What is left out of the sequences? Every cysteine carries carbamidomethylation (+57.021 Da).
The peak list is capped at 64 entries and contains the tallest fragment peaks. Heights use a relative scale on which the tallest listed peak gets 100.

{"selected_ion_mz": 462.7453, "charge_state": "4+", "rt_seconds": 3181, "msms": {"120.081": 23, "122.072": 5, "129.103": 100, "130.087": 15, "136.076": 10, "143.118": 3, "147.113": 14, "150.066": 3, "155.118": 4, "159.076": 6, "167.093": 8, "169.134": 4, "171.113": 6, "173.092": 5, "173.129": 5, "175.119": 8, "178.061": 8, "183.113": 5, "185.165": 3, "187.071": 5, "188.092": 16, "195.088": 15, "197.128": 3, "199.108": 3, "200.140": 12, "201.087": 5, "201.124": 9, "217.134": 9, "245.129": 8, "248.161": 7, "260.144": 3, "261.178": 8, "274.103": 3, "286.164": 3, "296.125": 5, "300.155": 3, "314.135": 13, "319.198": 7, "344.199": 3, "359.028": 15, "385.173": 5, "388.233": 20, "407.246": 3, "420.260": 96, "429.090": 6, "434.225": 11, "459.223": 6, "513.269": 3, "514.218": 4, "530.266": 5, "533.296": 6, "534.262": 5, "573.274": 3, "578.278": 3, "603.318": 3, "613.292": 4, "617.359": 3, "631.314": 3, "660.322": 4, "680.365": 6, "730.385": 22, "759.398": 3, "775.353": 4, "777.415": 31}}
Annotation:
147.11	y1
248.16	y2
319.20	y3
434.23	y4
533.30	y5
680.37	y6
777.42	y7
260.14	b2
573.27	b5
129.10	y1-H2O
130.09	y1-NH3
759.40	y7-H2O
120.08	imm. F
Likeliest peptide: MKPTDAEVAKPFVDATK (0.99)
PTMs: none
Formula: C82H134N20O26S
Calculated mass: 1846.9499 Da
Precursor error: +1.2 ppm
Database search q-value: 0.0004
Residues whose order the peaks leave open: M1-K2, P3-D5, A6-K10

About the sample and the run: Digest: trypsin. Fragmentation by HCD; spectra measured on Q Exactive.